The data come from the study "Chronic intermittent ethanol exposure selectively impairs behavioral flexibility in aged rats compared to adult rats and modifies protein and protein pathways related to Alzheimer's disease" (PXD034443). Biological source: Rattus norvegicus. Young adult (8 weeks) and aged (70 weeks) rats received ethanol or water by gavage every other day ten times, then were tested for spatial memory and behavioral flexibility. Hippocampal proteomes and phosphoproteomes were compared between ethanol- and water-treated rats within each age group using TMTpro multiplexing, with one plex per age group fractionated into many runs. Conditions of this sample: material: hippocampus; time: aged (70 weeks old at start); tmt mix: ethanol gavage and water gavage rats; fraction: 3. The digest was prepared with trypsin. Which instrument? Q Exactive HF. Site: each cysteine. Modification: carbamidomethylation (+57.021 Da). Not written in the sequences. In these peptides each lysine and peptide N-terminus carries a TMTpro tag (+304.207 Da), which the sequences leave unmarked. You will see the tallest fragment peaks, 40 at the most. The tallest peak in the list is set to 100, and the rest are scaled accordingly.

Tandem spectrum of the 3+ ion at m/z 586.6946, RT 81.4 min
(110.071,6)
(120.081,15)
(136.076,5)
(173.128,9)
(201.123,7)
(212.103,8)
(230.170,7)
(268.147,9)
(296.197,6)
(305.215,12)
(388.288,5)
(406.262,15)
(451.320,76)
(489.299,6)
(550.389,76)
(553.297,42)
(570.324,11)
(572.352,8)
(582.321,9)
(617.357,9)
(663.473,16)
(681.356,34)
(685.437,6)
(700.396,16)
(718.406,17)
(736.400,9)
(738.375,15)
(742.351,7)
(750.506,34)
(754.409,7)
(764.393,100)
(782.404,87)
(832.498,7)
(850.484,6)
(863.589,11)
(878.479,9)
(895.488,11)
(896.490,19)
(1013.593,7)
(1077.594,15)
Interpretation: TM(+15.99)QTLLSLVK
Confidence in the match: 99%
Calculated monoisotopic mass: 1757.0618 Da; Cleavages seen: 9 of 9; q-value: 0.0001; Precursor neutral mass: 1757.062 Da; Order not shown by the fragments: none
Fragment ions:
(110.071,6) "unknown"
(120.081,15) "unknown"
(136.076,5) "unknown"
(173.128,9) "int. LS-CO"
(201.123,7) "int. LS"
(212.103,8) "unknown"
(230.170,7) "unknown"
(268.147,9) "unknown"
(296.197,6) "unknown"
(305.215,12) "cleaved tag"
(388.288,5) "unknown"
(406.262,15) "b1"
(451.320,76) "y1"
(489.299,6) "b2-CH4SO"
(550.389,76) "y2"
(553.297,42) "b2"
(570.324,11) "unknown"
(572.352,8) "unknown"
(582.321,9) "unknown"
(617.357,9) "b3-CH4SO"
(663.473,16) "y3"
(681.356,34) "b3"
(685.437,6) "unknown"
(700.396,16) "unknown"
(718.406,17) "b4-CH4SO"
(736.400,9) "unknown"
(738.375,15) "unknown"
(742.351,7) "unknown"
(750.506,34) "y4"
(754.409,7) "a4"
(764.393,100) "b4-H2O"
(782.404,87) "b4"
(832.498,7) "unknown"
(850.484,6) "unknown"
(863.589,11) "y5"
(878.479,9) "unknown"
(895.488,11) "b5"
(896.490,19) "unknown"
(1013.593,7) "unknown"
(1077.594,15) "b7-H2O"